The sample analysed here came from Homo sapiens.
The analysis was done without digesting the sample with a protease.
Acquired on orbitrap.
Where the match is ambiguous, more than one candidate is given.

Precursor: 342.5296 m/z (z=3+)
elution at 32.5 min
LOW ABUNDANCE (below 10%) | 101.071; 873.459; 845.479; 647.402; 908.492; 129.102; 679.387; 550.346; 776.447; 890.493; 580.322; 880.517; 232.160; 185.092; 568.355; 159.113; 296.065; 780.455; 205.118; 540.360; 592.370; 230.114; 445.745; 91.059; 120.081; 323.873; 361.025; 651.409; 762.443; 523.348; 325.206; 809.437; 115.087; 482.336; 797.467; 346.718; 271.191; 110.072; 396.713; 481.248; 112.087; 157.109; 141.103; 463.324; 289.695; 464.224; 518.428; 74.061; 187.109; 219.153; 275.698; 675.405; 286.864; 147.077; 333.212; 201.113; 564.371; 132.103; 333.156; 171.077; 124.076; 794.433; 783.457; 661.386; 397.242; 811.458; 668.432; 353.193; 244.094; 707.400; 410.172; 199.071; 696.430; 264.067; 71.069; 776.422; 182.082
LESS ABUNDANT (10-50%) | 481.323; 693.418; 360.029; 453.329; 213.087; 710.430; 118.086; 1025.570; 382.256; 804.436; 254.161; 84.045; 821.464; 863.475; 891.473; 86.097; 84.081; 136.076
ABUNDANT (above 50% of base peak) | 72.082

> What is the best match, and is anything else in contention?
RPKVPDQSV
Confidence in the match: confident, 99%

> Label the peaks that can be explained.
72.08  imm(V)
84.05  imm(Q-17)
84.08  imm(K-17)
101.07  imm(Q)
112.09  imm(R-17)
118.09  y1
185.09  internal-PD-28
187.11  y2-18
205.12  y2
213.09  internal-PD
232.16  b4-18^2
244.09  internal-DQ
254.16  b2
289.70  b5^2
382.26  b3
445.75  b8-18^2
453.33  a4
481.32  b4
804.44  b7-17
821.46  b7
890.49  b8-18
891.47  b8-17
908.49  b8
1025.57  precursor